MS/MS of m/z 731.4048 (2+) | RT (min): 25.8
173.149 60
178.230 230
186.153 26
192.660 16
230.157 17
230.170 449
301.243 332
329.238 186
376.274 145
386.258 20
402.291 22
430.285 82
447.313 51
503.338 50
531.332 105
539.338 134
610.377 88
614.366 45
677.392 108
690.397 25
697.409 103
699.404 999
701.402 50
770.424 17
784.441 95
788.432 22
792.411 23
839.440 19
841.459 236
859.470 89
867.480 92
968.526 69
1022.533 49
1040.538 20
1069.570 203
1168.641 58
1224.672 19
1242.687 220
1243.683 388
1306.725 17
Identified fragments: y1 +K[TMT6plex] = 376.274, y2 +Y = 539.338, y3 +A = 610.377, y4 +S = 697.409, y5 +S = 784.441, b1 +[TMT6plex]-V = 329.238, b2 +T = 430.285, b3 +T = 531.332, y6-CH4SO = 867.480, y7-CH4SO = 968.526, y8-CH4SO = 1069.570, b4-CH4SO = 614.366, b5-CH4SO = 701.402, b6-CH4SO = 788.432, b7-CH4SO = 859.470, b8-CH4SO = 1022.533, a1 = 301.243, a2 = 402.291, a3 = 503.338, precursor-CH4SO++ = 699.404, intact tag = 230.170
Assignment: [TMT6plex]-VTTM[Oxidation]SSAYK[TMT6plex], 0.99
Mods: a TMT 6/10/11-plex tag on the N-terminus, oxidation on M4 and a TMT 6/10/11-plex tag on K9
Calculated monoisotopic mass: 1460.7951 Da
Mass error: -0.0 ppm
Bonds covered: 8 of 8
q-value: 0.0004
Taxon: Rattus norvegicus
Precursor neutral mass: 1460.795 Da
Stretches of unproven order: none

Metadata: The sample was prepared from Rattus norvegicus. Proteolysis was carried out with trypsin. The spectra come from Q Exactive, and fragmentation was by HCD.